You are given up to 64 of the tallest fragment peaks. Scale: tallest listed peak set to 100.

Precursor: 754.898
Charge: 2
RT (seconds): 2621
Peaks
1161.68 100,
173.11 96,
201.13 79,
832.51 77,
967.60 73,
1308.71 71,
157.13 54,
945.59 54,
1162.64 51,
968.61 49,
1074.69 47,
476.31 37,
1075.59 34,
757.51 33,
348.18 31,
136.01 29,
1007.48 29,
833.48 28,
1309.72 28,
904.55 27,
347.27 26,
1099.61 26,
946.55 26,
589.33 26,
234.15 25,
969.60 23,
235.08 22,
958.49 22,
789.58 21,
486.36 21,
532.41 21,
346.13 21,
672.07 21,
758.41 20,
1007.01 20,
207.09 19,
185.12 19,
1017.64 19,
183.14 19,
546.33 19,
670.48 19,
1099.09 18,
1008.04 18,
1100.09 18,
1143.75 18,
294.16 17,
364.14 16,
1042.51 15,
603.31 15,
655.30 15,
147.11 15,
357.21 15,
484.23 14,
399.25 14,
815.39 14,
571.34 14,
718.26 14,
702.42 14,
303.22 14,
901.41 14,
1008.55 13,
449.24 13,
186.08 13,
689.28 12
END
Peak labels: y1 = 147.11 | a2 = 173.11 | b2-H2O = 183.14 | b2 = 201.13 | y2 = 234.15 | y3 = 347.27 | b3 = 348.18 | y4 = 476.31 | b5-H2O = 546.33 | y5-H2O = 571.34 | y5 = 589.33 | y7 = 832.51 | y7+i = 833.48 | y8 = 945.59 | y8+i = 946.55 | y9 = 1074.69 | y9+i = 1075.59 | y10 = 1161.68 | y11 = 1308.71 | y11+i = 1309.72
Candidates, best first:
1. SLFSEINEIELSK (99%)
Mods: none
Molecular formula: C67H109N15O24
Theoretical neutral mass: 1507.7770 Da
Explained intensity: 47%
Bond coverage: 10 of 12
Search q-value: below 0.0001
From protein: DUF1512 domain-containing protein (Nmar_0599, A9A366)
Location: 125-137
Precursor neutral mass: 1507.781 Da

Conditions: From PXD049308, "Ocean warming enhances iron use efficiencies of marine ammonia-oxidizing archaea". Taxonomy: Nitrosopumilus maritimus SCM1. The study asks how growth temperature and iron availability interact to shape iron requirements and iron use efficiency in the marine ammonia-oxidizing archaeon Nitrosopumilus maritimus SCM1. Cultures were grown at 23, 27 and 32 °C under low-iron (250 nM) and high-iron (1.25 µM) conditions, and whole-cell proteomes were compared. The sample: strain: SCM1; material: whole cells; medium: trace metal clean medium with 1 mM ammonia. Peptides were produced with trypsin as the protease. Recorded on Orbitrap Fusion. MS2 resolution: low (0.5 m/z tolerance).